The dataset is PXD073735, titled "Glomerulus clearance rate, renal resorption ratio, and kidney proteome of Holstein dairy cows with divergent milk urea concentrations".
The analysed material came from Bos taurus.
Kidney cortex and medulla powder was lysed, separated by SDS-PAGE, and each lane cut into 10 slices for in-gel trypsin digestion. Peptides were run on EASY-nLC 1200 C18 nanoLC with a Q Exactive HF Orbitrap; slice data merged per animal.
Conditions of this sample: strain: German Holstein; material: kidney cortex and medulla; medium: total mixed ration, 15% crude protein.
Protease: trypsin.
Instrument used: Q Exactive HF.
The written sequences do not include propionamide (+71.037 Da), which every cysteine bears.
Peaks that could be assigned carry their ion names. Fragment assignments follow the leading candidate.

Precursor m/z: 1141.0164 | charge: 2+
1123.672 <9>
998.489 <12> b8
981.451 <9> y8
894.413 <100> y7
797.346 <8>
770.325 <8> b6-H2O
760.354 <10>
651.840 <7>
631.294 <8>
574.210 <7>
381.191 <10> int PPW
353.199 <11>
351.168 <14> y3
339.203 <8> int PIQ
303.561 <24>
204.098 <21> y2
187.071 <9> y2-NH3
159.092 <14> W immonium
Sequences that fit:
1. TLWEEEPIQCSPPWYFGQ (confidence 90%)
Chemical formula: C107H145N23O31S | Theoretical neutral mass: 2280.0198 Da | Error: -0.7 ppm | Matched intensity: 71% | Backbone bonds with an ion: 5 of 17 | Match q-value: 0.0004 | From protein: Ribosyldihydronicotinamide dehydrogenase [quinone] (NQO2, Q3SZT2) | Protein's organism: Bos taurus | Order taken from the database: T1-I8, Q9-C10, P12-Y15, G17-Q18